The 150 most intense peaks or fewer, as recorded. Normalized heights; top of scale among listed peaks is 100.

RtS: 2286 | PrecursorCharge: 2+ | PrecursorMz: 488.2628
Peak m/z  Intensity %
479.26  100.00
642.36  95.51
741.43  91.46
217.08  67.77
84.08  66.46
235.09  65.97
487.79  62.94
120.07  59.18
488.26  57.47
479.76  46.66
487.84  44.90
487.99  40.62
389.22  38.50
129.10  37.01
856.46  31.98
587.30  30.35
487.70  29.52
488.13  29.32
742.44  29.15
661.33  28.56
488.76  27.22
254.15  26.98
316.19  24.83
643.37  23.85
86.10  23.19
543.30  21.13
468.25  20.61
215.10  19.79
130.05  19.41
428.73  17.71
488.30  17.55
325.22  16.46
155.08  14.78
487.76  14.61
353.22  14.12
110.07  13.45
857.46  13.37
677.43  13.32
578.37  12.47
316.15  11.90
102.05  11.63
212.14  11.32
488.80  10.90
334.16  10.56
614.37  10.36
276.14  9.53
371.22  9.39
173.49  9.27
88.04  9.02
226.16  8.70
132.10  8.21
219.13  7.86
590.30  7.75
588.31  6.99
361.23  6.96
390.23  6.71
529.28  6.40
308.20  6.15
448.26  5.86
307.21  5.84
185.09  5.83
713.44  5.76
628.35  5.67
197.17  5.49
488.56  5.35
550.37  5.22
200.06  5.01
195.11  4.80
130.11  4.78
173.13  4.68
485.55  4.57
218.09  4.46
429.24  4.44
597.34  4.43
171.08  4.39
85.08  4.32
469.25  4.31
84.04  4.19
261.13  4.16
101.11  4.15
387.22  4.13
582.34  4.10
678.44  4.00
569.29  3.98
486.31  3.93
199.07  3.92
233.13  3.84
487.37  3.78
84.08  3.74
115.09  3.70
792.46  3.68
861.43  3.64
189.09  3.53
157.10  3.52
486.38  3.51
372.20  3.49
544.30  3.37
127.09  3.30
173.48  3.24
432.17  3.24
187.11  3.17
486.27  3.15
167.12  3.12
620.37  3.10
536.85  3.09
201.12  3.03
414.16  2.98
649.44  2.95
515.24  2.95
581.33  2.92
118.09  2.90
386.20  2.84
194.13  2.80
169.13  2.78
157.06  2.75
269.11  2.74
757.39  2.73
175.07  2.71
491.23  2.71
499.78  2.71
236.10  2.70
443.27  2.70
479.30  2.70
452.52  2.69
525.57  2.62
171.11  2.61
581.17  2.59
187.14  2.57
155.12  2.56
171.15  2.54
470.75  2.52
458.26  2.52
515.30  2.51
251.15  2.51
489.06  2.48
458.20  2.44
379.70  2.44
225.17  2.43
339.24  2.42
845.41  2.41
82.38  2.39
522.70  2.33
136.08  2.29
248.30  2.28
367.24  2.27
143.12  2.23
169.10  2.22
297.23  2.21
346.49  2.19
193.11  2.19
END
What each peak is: 479.26 (prec-H2O++), 642.36 (b6+), 741.43 (b7+), 217.08 (y2-H2O+), 84.08 (imm. K-NH3), 235.09 (y2+), 120.07 (y1+), 488.26 (prec++), 479.76 (prec-H2O++ iso1), 389.22 (b3+), 129.10 (int. GV-CO), 856.46 (b8+), 587.30 (y6+), 742.44 (b7+ iso1), 488.76 (prec++ iso1), 254.15 (int. PGV), 643.37 (b6+ iso1), 86.10 (imm. L/I), 543.30 (b5+), 468.25 (int. PGVVD), 215.10 (int. VD), 428.73 (b8++), 325.22 (b3-CH4SO+), 155.08 (int. PG), 353.22 (int. PGVV), 857.46 (b8+ iso1), 677.43 (b7-CH4SO+), 578.37 (b6-CH4SO+), 316.15 (y3-H2O+), 102.05 (y1-H2O+), 212.14 (b2-CH4SO+), 334.16 (y3+), 614.37 (a6+), 276.14 (b2+), 371.22 (b7++), 88.04 (imm. D), 588.31 (y6+ iso1), 361.23 (a3+), 390.23 (b3+ iso1), 713.44 (a7+), 130.11 (int. GV-CO iso1), 218.09 (y2-H2O+ iso1), 429.24 (b8++ iso1), 85.08 (imm. K-NH3 iso1), 469.25 (int. PGVVD iso1), 261.13 (int. M(ox)I), 101.11 (a1+), 678.44 (b7-CH4SO+ iso1), 569.29 (y6-H2O+), 233.13 (int. M(ox)I-CO), 792.46 (b8-CH4SO+), 157.10 (int. GV), 372.20 (b3-NH3+), 544.30 (b5+ iso1), 127.09 (int. PG-CO), 187.11 (int. VD-CO), 236.10 (y2+ iso1), 479.30 (b5-CH4SO+), 515.30 (a5+), 367.24 (int. IPGV)
Leading candidate: KM(ox)IPGVVDT (almost certain, 99%)
Modifications: oxidation on M2 | Formula: C42H74N10O14S | Theoretical neutral mass: 974.5107 Da | Precursor error: +0.4 ppm | From protein: Ribose-5-phosphate isomerase (RPIA, P49247) | Protein positions: 276-284 | Protein's organism: Homo sapiens | Neutral mass: 974.511 Da | Order not shown by the fragments: K1-M2, P4-G5

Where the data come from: Derived from Homo sapiens. No digest: the peptides were measured without adding a protease. Measured on Orbitrap Fusion (HCD).